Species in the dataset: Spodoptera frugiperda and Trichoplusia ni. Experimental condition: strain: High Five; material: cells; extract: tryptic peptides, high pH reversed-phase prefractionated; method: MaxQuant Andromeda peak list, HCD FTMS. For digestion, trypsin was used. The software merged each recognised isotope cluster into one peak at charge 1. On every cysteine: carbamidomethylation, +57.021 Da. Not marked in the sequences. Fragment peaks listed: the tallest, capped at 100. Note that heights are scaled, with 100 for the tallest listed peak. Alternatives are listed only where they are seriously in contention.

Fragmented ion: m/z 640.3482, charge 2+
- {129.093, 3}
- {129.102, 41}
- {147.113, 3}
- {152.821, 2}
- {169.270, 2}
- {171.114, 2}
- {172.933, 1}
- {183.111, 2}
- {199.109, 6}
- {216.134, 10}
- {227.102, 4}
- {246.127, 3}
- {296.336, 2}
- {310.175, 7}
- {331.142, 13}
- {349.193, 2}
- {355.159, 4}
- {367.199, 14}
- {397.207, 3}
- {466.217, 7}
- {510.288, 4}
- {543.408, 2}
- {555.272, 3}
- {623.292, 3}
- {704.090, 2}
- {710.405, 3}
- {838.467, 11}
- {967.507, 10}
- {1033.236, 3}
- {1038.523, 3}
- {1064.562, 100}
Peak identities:
- 129.102: y1-H2O
- 147.113: y1
- 199.109: b2-NH3
- 216.134: b2
- 227.102: internal PE
- 310.175: y2
- 355.159: internal PEQ
- 397.207: y3
- 510.288: y4
- 555.272: internal PEQTV
- 710.405: y6
- 838.467: y7
- 967.507: y8
- 1064.562: y9
Potential peptides:
1) SKPEQTVLSYK, 0.99
Theoretical neutral mass: 1278.6820 Da; Precursor mass error: -0.1 ppm; Backbone bonds with an ion: 8 of 10; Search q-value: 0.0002; Observed mass: 1278.682 Da